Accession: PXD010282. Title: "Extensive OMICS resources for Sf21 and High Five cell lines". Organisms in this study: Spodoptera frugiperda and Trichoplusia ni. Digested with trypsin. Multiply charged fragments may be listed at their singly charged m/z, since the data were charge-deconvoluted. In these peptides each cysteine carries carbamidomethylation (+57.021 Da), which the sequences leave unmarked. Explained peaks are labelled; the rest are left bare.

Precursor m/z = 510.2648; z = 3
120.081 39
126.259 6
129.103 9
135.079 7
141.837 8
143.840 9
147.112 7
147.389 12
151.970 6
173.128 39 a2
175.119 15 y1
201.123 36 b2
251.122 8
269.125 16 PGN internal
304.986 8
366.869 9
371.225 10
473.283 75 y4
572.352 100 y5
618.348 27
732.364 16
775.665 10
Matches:
1) TVEEMPGNVVANIR (good, 90%)
PTMs: none; Chemical formula: C64H109N19O22S; Backbone bonds with an ion: 4 of 13; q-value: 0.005; Organism: Trichoplusia ni; Observed mass: 1527.773 Da; Residues whose order the peaks leave open: T1-V2, E3-V9, A11-I13